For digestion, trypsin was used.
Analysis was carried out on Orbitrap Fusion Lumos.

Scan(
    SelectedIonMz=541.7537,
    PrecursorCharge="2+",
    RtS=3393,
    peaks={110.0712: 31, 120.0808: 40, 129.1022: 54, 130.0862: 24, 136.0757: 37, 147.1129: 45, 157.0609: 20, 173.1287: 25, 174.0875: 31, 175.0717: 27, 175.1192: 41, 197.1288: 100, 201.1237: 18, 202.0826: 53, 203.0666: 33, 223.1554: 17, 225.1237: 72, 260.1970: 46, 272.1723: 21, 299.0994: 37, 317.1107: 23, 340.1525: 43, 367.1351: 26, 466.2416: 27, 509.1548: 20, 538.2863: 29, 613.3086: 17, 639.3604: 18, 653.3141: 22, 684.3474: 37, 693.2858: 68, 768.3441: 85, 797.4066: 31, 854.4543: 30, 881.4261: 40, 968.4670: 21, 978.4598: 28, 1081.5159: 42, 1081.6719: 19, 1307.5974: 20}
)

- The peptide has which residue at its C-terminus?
  K, that is, lysine.

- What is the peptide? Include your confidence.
  NSLDDYDLK
Confidence: 0.99
Not ruled out: nothing close

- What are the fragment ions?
  - y6, 768.3441
- y1-H2O, 129.1022
- b2, 202.0826
- y2, 260.1970
- y1, 147.1129
- y7, 881.4261
- immonium Y, 136.0757
- a2, 174.0875
- y4, 538.2863
- y1-NH3, 130.0862
- y5, 653.3141
- y8, 968.4670
- internal DDYD, 509.1548

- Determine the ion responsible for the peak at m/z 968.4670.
  That's y8 at m/z 968.4670, in other words the last 8 residues (SLDDYDLK), charge 1+.

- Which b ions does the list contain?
  b2.